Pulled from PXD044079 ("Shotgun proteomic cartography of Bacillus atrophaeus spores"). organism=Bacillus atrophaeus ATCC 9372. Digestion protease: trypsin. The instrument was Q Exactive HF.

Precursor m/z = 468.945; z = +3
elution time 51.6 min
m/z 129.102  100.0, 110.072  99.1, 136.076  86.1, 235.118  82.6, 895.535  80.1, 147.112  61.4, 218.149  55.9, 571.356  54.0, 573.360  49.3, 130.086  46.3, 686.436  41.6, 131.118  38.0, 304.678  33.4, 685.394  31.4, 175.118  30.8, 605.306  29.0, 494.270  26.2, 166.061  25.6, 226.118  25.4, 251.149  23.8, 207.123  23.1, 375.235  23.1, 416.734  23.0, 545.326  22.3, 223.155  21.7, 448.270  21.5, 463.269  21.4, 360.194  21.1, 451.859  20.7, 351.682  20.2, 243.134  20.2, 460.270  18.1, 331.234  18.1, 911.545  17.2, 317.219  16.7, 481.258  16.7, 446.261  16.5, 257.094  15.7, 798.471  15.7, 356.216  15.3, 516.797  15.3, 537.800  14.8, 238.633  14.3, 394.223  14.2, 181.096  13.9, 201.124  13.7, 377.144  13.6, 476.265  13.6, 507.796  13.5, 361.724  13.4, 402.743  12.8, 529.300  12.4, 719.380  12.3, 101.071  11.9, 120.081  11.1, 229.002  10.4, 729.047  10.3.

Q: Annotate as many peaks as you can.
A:
| m/z | ion |
|---|---|
| 147.112 | y1 +K |
| 218.149 | y2 +A |
| 331.234 | y3 +I |
| 460.270 | y4 +E |
| 573.360 | y5 +I |
| 686.436 | y6 +I |
| 911.545 | y8 +PQ |
| 251.149 | b2 +HL |
| 494.270 | b4 +KD |
| 719.380 | b6 +PQ |
| 360.194 | b6²⁺ |
| 416.734 | b7²⁺ +I |
| 537.800 | b9²⁺ +IE |
| 129.102 | y1-H2O |
| 130.086 | y1-NH3 |
| 201.124 | y2-NH3 |
| 476.265 | b4-H2O |
| 238.633 | b4-H2O²⁺ |
| 351.682 | b6-NH3²⁺ |
| 223.155 | a2 |
| 463.269 | p-NH3³⁺ |
| 356.216 | int IIE |
| 101.071 | Imm-Q |
| 110.072 | Imm-H |

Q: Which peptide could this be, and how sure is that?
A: HLKDPQIIEIAK (prob. 99%)
Another precursor seems to contribute: IC(cam)PHPINPVTVR [z=3] - y1 175.118, y3 375.235, y5 571.356, y6 685.394, y8 895.535